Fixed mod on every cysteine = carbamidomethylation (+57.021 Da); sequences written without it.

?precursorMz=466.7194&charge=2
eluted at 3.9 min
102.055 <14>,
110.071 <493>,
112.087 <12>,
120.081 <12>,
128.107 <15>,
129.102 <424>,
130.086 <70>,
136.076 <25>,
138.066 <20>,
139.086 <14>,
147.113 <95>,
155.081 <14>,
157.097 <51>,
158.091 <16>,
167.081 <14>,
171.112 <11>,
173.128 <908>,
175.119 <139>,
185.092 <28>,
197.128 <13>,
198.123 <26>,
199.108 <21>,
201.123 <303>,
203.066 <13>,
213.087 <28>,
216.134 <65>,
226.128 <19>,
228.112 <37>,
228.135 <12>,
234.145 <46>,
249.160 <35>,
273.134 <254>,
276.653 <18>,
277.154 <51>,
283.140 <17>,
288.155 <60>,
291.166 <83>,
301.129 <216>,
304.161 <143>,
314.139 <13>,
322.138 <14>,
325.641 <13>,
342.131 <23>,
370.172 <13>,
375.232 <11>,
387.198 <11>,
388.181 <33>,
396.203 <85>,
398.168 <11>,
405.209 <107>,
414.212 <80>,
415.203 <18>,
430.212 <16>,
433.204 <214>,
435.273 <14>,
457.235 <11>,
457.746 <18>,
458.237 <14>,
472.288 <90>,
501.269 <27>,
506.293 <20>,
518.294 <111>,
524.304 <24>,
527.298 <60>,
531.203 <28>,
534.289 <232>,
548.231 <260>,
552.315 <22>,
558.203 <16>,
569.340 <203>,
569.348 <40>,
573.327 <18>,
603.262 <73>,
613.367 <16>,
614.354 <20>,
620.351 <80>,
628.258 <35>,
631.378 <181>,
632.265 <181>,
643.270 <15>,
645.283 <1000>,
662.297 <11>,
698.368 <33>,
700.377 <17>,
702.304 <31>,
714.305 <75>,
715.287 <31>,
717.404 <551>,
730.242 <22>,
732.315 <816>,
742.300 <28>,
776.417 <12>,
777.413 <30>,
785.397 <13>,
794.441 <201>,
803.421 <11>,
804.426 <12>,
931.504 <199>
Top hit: SLSPDEER (toss-up, 60%) / SISPDEER (long shot, 35%)
The sequence fits with Ile and with Leu.
Marked peaks under the best match: 645.28: y5, 173.13: a2, 732.32: y6, 201.12: b2, 548.23: y4, 433.20: y3, 304.16: y2, 175.12: y1, 714.31: y6-H2O, 288.16: b3, 157.10: int(SP-CO), 628.26: y5-NH3, 715.29: y6-NH3, 213.09: int(PD), 531.20: y4-NH3, 185.09: int(SP), 342.13: int(PDE), 158.09: y1-NH3, 167.08: int(SP-H2O), 102.06: imm. E, 314.14: y5-H2O++, 112.09: imm. R-NH3

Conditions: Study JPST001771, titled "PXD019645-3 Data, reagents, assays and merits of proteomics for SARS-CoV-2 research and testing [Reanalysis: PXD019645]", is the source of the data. Recorded for this sample: material: cells. The proteins underwent trypsin digestion. What were the spectra measured on? Orbitrap Fusion Lumos.